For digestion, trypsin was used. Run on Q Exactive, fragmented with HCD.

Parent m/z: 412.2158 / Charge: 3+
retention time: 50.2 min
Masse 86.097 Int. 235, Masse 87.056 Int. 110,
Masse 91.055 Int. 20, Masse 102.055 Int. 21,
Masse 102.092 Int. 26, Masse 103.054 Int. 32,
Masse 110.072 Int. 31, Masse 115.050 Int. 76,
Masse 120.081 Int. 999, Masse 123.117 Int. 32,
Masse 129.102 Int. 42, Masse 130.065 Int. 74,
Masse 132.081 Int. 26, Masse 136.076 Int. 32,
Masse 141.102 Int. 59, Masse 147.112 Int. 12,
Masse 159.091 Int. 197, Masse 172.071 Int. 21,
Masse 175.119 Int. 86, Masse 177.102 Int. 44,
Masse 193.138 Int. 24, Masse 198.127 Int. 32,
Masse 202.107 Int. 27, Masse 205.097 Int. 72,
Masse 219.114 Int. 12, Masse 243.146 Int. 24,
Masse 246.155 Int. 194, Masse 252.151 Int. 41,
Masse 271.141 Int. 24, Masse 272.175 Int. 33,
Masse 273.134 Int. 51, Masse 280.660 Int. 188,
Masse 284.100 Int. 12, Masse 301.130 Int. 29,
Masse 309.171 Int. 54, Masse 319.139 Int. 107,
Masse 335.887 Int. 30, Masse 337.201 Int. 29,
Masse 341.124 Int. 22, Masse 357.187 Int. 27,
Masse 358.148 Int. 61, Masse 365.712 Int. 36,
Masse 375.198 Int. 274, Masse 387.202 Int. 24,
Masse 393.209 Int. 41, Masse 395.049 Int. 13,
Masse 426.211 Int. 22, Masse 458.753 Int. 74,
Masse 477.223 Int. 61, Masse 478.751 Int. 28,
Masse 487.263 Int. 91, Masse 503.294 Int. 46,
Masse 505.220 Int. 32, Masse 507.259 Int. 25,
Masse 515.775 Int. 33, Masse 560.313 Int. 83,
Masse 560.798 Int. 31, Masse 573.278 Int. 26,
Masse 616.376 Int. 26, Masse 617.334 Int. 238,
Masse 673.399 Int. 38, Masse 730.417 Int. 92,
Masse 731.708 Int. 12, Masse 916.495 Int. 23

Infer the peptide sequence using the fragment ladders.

The precursor is at m/z 412.2158, its charge is 3+, and its neutral mass is 1233.626 Da.

y series (read from the C-terminus; start 19.018, water plus a proton):
y1 175.119: +156.101 = R
y2 246.155: +71.036 = A
y3 375.198: +129.043 = E
y? 617.334: +242.136 = perhaps E + L/I, or K + N (order unknown)
y? 730.417: +113.083 = L/I
y? 916.495: +186.078 = W
Spacing between the final y ion and MH+: 318.14 = unidentified residues

b ladder from the N-terminus, baseline proton = 1.007:
b2 205.097: +204.090 = perhaps F + G (order unknown)
b3 319.139: +114.042 = N
b4 505.220: +186.081 = W

The steps fix (204.090 Da)NWL(242.136 Da)EAR, where a mass stands for residues that they leave open. L stands for leucine or isoleucine, which have the same mass.

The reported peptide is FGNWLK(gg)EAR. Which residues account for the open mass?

FG weighs 204.090, for the gap of 204.090.
K(gg) weighs 242.138, for the gap of 242.136.
Total: 1233.625 Da calculated, 1233.626 Da from the precursor.

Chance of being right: 99%
Annotated peaks:
- y1, 175.119
- y2, 246.155
- y3, 375.198
- y4, 617.334
- y4^2, 309.171
- y5, 730.417
- y5^2, 365.712
- y6, 916.495
- y6^2, 458.753
- y7^2, 515.775
- b2, 205.097
- b3, 319.139
- b4, 505.220
- y3-H2O, 357.187
- y7-NH3^2, 507.259
- b3-H2O, 301.130
- a2, 177.102
- a4, 477.223
- int(GN), 172.071
- int(GNW), 358.148
- immonium L/I, 86.097
- immonium N, 87.056
- immonium E, 102.055
- immonium F, 120.081
- immonium W, 159.091